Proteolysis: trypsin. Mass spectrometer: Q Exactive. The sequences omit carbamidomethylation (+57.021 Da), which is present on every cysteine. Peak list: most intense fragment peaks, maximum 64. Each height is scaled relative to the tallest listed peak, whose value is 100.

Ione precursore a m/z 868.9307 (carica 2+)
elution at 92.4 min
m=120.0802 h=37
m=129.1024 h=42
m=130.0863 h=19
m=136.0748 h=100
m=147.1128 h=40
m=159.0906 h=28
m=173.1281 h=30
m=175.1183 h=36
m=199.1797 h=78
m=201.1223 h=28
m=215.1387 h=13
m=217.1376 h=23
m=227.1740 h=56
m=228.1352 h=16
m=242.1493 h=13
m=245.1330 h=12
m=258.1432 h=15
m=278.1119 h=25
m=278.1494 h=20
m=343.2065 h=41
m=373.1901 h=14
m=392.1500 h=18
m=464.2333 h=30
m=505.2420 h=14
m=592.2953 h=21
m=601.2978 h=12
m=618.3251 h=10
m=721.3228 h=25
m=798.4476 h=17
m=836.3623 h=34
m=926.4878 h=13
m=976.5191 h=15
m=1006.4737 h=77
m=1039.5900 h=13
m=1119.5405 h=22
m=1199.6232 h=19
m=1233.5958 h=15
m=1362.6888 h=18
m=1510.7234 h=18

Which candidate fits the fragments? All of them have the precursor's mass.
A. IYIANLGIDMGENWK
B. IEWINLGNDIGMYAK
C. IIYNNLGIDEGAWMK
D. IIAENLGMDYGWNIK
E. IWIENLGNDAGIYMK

The answer is IIYNNLGIDEGAWMK, option C. Compare the matched b and y ions: 1 for A, 1 for B, 12 for C, 3 for D and 2 for E.

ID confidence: 0.99
Interpreted peaks: 129.1024 is y1-H2O, 130.0863 is y1-NH3, 136.0748 is imm. Y, 147.1128 is y1, 159.0906 is imm. W, 199.1797 is a2, 227.1740 is b2, 228.1352 is internal NL, 278.1119 is internal YN, 278.1494 is y2, 464.2333 is y3, 505.2420 is internal IYNN, 592.2953 is y5, 601.2978 is b5-NH3, 618.3251 is b5, 721.3228 is y6, 836.3623 is y7, 1006.4737 is y9, 1119.5405 is y10, 1233.5958 is y11, 1510.7234 is y13